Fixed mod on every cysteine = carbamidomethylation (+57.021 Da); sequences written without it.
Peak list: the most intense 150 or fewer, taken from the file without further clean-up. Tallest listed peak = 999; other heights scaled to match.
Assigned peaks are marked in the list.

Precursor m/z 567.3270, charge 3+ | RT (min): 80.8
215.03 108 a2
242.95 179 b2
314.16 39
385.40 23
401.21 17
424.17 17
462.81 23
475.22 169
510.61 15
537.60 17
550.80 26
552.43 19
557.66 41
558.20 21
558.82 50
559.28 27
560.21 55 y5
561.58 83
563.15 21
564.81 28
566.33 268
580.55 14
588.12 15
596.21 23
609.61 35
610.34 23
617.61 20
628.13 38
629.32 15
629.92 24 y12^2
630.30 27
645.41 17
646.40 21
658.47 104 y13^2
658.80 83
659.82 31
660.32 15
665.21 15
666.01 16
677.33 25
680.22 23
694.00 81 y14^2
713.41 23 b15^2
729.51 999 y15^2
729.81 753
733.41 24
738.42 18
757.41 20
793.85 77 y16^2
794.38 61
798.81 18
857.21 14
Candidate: IEAAGLQGSVVDIDGKK (fairly confident)
Molecular formula: C73H126N20O26 | Monoisotopic mass: 1698.9152 Da | Mass error: +25.8 ppm | Explained intensity: 42% | Bond coverage: 7 of 16 | Protein: Uncharacterized protein (dsmv_2412, S7V0X4) | Position in protein: 18-34 | Neutral mass: 1698.959 Da | Residues whose order the peaks leave open: L6-D12, I13-G15

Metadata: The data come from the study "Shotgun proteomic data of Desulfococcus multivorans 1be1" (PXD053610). organism=Desulfococcus multivorans DSM 2059. Enzyme: trypsin. Mass spectrometer: Bruker Daltonics amaZon series. The fragment scans are low resolution (about ±0.5 m/z).